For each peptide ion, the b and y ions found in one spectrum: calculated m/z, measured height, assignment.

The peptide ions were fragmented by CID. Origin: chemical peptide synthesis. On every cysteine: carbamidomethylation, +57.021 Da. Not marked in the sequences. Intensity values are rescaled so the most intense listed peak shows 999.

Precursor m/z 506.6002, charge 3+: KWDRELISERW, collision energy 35
```text
361.198,20 [y2]
414.722,20 [b6 2+]
471.264,50 [b7 2+]
490.241,10 [y3]
544.796,70 [y8 2+]
577.273,120 [y4]
602.309,170 [y9 2+]
657.352,20 [b10 2+]
690.357,40 [y5]
695.349,999 [y10 2+]
```

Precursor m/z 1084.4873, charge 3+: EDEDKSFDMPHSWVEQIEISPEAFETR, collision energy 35
```text
352.640,10 [b6 2+]
374.119,30 [b3]
405.209,40 [y3]
425.209,20 [y7 2+]
426.175,30 [b7 2+]
468.725,20 [y8 2+]
483.688,20 [b8 2+]
489.146,30 [b4]
525.267,20 [y9 2+]
549.208,30 [b9 2+]
552.278,50 [y4]
589.788,30 [y10 2+]
597.735,30 [b10 2+]
617.241,60 [b5]
623.315,110 [y5]
646.330,20 [y11 2+]
666.264,80 [b11 2+]
704.273,60 [b6]
709.780,40 [b12 2+]
710.359,60 [y12 2+]
752.357,30 [y6]
774.881,50 [y13 2+]
802.820,60 [b13 2+]
824.415,40 [y14 2+]
849.410,759 [y7]
851.342,210 [b7]
852.354,170 [b14 2+]
916.875,120 [b15 2+]
917.455,130 [y15 2+]
936.442,999 [y8]
960.971,110 [y16 2+]
966.369,230 [b8]
980.905,120 [b16 2+]
1029.500,390 [y17 2+]
1037.447,460 [b17 2+]
1049.526,559 [y9]
1097.409,100 [b9]
1101.968,80 [b18 2+]
1143.547,280 [y19 2+]
1158.510,420 [b19 2+]
1178.569,639 [y10]
1194.462,100 [b10]
1201.060,80 [y20 2+]
1202.026,370 [b20 2+]
1250.552,40 [b21 2+]
1274.594,80 [y21 2+]
1291.653,270 [y11]
1315.074,50 [b22 2+]
1318.110,90 [y22 2+]
1331.521,90 [b11]
1350.592,60 [b23 2+]
1382.158,50 [y23 2+]
1418.553,40 [b12]
1419.711,150 [y12]
1439.671,90 [y24 2+]
1488.648,100 [b25 2+]
1539.172,30 [b26 2+]
1548.754,160 [y13]
1561.706,20 [y26 2+]
1604.632,30 [b13]
1647.822,90 [y14]
1703.701,30 [b14]
1832.743,30 [b15]
1833.902,40 [y15]
1920.934,20 [y16]
```

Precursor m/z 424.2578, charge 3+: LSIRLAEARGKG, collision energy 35
```text
201.123,60 [b2]
235.658,80 [b4 2+]
244.651,709 [y5 2+]
309.172,10 [y6 2+]
314.207,70 [b3]
327.719,20 [b6 2+]
344.690,20 [y7 2+]
392.240,10 [b7 2+]
401.233,10 [y8 2+]
470.309,40 [b4]
479.283,50 [y9 2+]
488.294,70 [y5]
505.809,20 [b9 2+]
534.320,10 [b10 2+]
535.825,500 [y10 2+]
579.341,999 [y11 2+]
583.393,40 [b5]
598.367,80 [b11 2+]
617.337,70 [y6]
654.430,30 [b6]
688.374,10 [y7]
783.472,280 [b7]
```

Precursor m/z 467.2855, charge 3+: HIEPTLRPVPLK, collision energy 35
```text
147.113,50 [y1]
251.150,160 [b2]
260.197,10 [y2]
357.250,70 [y3]
380.193,50 [b3]
424.243,50 [b7 2+]
510.832,370 [y9 2+]
522.303,490 [b9 2+]
553.371,30 [y5]
570.830,120 [b10 2+]
575.353,220 [y10 2+]
627.372,999 [b11 2+]
631.895,190 [y11 2+]
1020.656,20 [y9]
```

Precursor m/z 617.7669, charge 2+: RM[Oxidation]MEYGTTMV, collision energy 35
```text
249.127,195 [y2]
350.174,97 [y3]
443.183,49 [b7 2+]
451.222,24 [y4]
493.707,366 [b8 2+]
508.244,73 [y5]
559.227,999 [b9 2+]
564.227,195 [b4]
671.307,146 [y6]
727.290,171 [b5]
784.312,49 [b6]
885.359,292 [b7]
986.407,682 [b8]
1117.448,97 [b9]
```

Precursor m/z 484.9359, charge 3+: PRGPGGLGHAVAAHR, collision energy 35
```text
175.119,90 [y1]
227.630,10 [y4 2+]
254.161,50 [b2]
312.178,50 [y2]
346.696,20 [b8 2+]
381.212,170 [y7 2+]
383.215,140 [y3]
408.235,10 [b4]
409.723,110 [y8 2+]
415.225,799 [b9 2+]
450.744,999 [b10 2+]
454.252,460 [y4]
465.257,160 [b5]
466.265,130 [y9 2+]
494.775,20 [y10 2+]
500.278,170 [b11 2+]
522.278,40 [b6]
523.286,20 [y11 2+]
535.796,190 [b12 2+]
553.320,699 [y5]
571.812,110 [y12 2+]
600.323,160 [y13 2+]
624.358,599 [y6]
635.362,130 [b7]
639.844,210 [b14 2+]
678.374,30 [y14 2+]
692.384,240 [b8]
761.417,30 [y7]
818.438,20 [y8]
829.443,30 [b9]
1141.623,20 [b13]
```

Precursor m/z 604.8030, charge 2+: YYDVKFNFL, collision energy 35
```text
279.170,90 [y2]
327.134,300 [b2]
393.213,10 [y3]
408.700,10 [b6 2+]
442.161,230 [b3]
465.721,10 [b7 2+]
523.271,60 [y8 2+]
539.256,250 [b8 2+]
540.282,160 [y4]
541.229,270 [b4]
668.377,200 [y5]
669.324,100 [b5]
767.445,160 [y6]
816.393,40 [b6]
882.472,999 [y7]
930.436,140 [b7]
1045.535,40 [y8]
1077.504,160 [b8]
```

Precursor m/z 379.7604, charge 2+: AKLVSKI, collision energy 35
```text
132.102,50 [y1]
200.139,370 [b2]
260.197,30 [y2]
313.223,120 [b3]
314.213,60 [b6 2+]
344.242,130 [y6 2+]
347.229,160 [y3]
412.292,90 [b4]
446.297,310 [y4]
499.324,30 [b5]
559.381,999 [y5]
627.419,160 [b6]
```

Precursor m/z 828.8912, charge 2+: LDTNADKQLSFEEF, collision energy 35
```text
295.129,50 [y2]
424.171,80 [y3]
444.209,10 [b4]
515.246,50 [b5]
571.240,120 [y4]
571.772,20 [y9 2+]
607.290,20 [y10 2+]
617.309,30 [b11 2+]
630.273,60 [b6]
658.272,170 [y5]
664.312,30 [y11 2+]
681.830,210 [b12 2+]
714.836,110 [y12 2+]
746.352,999 [b13 2+]
758.368,60 [b7]
771.356,110 [y6]
772.349,50 [y13 2+]
886.427,100 [b8]
899.415,40 [y7]
999.511,549 [b9]
1027.510,60 [y8]
1086.543,310 [b10]
1142.536,100 [y9]
1213.573,30 [y10]
1233.611,320 [b11]
1327.616,20 [y11]
1362.654,300 [b12]
```

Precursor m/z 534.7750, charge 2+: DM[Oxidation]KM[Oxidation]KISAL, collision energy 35
```text
203.139,51 [y2]
263.070,102 [b2]
290.171,77 [y3]
390.193,51 [b6 2+]
391.165,51 [b3]
403.255,128 [y4]
433.709,102 [b7 2+]
469.228,410 [b8 2+]
477.262,999 [y8 2+]
666.295,51 [b5]
678.385,128 [y6]
779.379,154 [b6]
806.480,154 [y7]
866.411,51 [b7]
```

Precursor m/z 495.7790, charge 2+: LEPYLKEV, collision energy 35
```text
243.134,440 [b2]
247.129,10 [y2]
375.224,689 [y3]
437.239,80 [b7 2+]
439.237,10 [y7 2+]
488.308,10 [y4]
616.334,30 [b5]
651.371,10 [y5]
744.429,40 [b6]
748.424,999 [y6]
873.472,20 [b7]
```

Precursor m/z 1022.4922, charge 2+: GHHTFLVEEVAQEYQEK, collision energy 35
```text
404.214,31 [y3]
433.194,31 [b4]
562.267,61 [y9 2+]
567.277,138 [y4]
580.263,77 [b5]
676.322,31 [y11 2+]
693.347,169 [b6]
696.320,154 [y5]
739.357,31 [b13 2+]
792.415,261 [b7]
806.399,15 [y13 2+]
820.889,31 [b14 2+]
824.378,215 [y6]
856.923,15 [y14 2+]
884.918,92 [b15 2+]
895.416,400 [y7]
921.458,154 [b8]
925.452,999 [y15 2+]
949.439,353 [b16 2+]
994.484,215 [y8]
1050.500,138 [b9]
1123.527,200 [y9]
1149.569,292 [b10]
1220.606,230 [b11]
1252.569,476 [y10]
1348.664,138 [b12]
1351.638,369 [y11]
1464.722,277 [y12]
1477.707,184 [b13]
1611.790,184 [y13]
1640.770,92 [b14]
1712.838,200 [y14]
1768.829,31 [b15]
1849.897,61 [y15]
```

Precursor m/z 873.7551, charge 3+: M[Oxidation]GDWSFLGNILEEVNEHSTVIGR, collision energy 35
```text
320.091,120 [b3]
345.224,20 [y3]
444.293,20 [y4]
506.170,110 [b4]
506.762,30 [y9 2+]
545.341,40 [y5]
556.296,30 [y10 2+]
593.202,80 [b5]
620.818,50 [y11 2+]
632.373,70 [y6]
685.339,80 [y12 2+]
740.271,90 [b6]
741.881,140 [y13 2+]
769.432,80 [y7]
798.423,80 [y14 2+]
853.355,120 [b7]
855.444,330 [y15 2+]
883.955,480 [y16 2+]
898.474,30 [y8]
910.376,30 [b8]
940.497,779 [y17 2+]
994.446,50 [b17 2+]
1012.517,80 [y9]
1014.031,869 [y18 2+]
1024.419,30 [b9]
1057.547,999 [y19 2+]
1111.585,50 [y10]
1137.503,70 [b10]
1150.587,729 [y20 2+]
1194.562,30 [b21 2+]
1208.101,130 [y21 2+]
1223.073,30 [b22 2+]
1236.611,70 [y22 2+]
1240.628,40 [y11]
1250.587,20 [b11]
1369.671,40 [y12]
1482.755,20 [y13]
```